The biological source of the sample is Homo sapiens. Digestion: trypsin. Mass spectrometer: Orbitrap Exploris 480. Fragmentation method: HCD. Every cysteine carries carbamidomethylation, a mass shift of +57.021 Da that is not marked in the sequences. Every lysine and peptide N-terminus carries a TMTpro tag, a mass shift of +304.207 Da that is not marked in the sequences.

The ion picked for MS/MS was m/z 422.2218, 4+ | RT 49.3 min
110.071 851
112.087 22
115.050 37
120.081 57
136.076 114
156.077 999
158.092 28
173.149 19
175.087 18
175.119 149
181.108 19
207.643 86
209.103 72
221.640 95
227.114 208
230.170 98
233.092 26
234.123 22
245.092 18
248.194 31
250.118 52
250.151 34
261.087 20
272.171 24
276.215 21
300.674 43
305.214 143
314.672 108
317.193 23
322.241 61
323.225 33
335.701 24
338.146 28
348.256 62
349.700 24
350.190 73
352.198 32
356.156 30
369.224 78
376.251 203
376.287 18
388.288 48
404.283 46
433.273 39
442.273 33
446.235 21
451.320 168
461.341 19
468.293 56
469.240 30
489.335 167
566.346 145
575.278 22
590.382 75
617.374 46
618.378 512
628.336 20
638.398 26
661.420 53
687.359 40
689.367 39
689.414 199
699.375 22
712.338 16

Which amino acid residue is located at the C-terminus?
Arginine [R].

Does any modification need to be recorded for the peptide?
None to report.

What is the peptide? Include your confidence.
QAGHYLHEEAAR (very strong, 99%)

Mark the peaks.
- 175.119: y1+
- 317.193: y3+
- 446.235: y4+
- 575.278: y5+
- 712.338: y6+
- 433.273: b1+
- 349.700: b4++
- 158.092: y1-NH3+
- 110.071: imm. H
- 112.087: imm. R-NH3
- 136.076: imm. Y
- 305.214: intact tag
Likely co-fragmented peptide: HGEAVVPPR, charge 3, m/z 422.58; its peaks: y2+ 272.171, y3+ 369.224, y4+ 468.293, b3+ 628.336, y6+ 638.398, b4+ 699.375